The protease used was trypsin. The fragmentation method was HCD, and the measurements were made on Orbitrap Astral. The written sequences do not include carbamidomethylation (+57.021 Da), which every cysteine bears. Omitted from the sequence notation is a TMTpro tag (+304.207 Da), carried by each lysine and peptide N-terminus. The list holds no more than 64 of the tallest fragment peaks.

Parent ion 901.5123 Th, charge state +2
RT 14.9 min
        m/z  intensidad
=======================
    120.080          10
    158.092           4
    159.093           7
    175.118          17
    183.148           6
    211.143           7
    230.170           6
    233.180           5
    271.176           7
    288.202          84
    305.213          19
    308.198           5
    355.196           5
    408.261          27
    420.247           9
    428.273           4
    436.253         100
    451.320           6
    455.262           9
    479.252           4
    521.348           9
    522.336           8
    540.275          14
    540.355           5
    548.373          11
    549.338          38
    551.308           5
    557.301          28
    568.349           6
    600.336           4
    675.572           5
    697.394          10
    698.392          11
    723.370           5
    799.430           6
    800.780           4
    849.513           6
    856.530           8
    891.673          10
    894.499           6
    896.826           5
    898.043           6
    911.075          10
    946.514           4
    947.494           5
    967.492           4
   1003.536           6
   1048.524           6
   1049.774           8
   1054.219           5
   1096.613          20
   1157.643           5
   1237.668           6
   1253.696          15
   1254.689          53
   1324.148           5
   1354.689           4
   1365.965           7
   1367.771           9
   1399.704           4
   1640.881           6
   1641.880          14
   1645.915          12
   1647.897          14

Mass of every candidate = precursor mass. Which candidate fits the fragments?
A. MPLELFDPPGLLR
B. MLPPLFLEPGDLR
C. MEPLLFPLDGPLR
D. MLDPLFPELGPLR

Pick B, MLPPLFLEPGDLR.

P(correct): 99%
Peak identities: imm(F) at 120.080, y1-NH3 at 158.092, y1 at 175.118, int(LP-CO) at 183.148, int(LP) at 211.143, y2-NH3 at 271.176, y2 at 288.202, whole tag at 305.213, int(LPP) at 308.198, a1 at 408.261, b1 at 436.253, int(PPLF) at 455.262, a2 at 521.348, y5-NH3 at 540.275, b2 at 549.338, y5 at 557.301, int(PPLFL) at 568.349, int(PLFLE) at 600.336, int(PPLFLE) at 697.394, y7 at 799.430, b5 at 856.530, y8 at 946.514, y11 at 1253.696